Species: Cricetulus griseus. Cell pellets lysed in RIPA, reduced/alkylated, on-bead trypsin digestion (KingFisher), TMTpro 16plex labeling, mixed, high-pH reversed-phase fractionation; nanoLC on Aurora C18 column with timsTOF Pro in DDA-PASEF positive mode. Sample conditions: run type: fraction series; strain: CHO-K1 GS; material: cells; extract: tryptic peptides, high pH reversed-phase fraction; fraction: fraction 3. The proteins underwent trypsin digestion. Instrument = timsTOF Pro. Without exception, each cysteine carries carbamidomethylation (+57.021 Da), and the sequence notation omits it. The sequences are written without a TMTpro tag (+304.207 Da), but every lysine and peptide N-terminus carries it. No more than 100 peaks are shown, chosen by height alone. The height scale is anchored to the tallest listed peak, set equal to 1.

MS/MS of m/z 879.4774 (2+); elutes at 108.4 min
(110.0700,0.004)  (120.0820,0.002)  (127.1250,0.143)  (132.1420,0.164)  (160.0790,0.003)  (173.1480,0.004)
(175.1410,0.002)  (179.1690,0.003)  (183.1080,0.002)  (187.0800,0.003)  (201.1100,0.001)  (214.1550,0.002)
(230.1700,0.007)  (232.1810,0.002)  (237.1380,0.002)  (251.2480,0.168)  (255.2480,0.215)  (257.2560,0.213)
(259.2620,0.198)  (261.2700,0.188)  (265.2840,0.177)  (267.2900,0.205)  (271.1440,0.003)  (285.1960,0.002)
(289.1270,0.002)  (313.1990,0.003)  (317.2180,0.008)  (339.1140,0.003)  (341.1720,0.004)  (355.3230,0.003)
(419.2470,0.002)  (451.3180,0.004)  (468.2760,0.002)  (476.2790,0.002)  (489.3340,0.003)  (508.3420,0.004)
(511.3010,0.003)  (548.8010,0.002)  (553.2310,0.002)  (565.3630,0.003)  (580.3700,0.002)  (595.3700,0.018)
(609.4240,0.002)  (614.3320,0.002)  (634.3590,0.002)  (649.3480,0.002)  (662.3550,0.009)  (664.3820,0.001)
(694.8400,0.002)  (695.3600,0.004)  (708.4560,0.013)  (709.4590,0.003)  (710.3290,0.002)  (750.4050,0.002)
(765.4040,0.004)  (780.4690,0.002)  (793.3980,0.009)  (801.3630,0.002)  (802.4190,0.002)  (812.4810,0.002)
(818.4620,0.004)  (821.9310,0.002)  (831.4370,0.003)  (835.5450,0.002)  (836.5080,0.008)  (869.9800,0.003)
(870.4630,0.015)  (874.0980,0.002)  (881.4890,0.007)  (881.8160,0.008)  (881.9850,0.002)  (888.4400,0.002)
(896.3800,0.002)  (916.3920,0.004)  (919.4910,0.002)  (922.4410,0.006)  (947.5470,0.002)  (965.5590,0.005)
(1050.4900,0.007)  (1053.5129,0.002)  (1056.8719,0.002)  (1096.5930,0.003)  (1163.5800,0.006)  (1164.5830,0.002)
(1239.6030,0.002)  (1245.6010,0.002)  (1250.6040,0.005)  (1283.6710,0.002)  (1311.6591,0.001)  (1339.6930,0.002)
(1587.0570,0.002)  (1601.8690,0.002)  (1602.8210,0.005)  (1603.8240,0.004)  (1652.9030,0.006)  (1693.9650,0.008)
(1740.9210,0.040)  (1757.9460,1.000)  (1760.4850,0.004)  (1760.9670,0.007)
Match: NGWMEQISGK
Estimated confidence: tentative, 60%
Runners-up: -
Measured neutral mass: 1756.940 Da
Peaks accounted for: 127.13 -> reporter, 132.14 -> reporter, 451.32 -> y1+, 476.28 -> b2+, 508.34 -> y2+, 548.80 -> y7++, 595.37 -> y3+, 634.36 -> a3+, 662.36 -> b3+, 708.46 -> y4+, 709.46 -> y4+ isotope, 765.40 -> a4+, 793.40 -> b4+, 836.51 -> y5+, 870.46 -> parent-H2O++, 922.44 -> b5+, 947.55 -> y6-H2O+, 965.56 -> y6+, 1050.49 -> b6+, 1096.59 -> y7+, 1163.58 -> b7+, 1164.58 -> b7+ isotope, 1250.60 -> b8+, 1339.69 -> y9+, 1757.95 -> parent+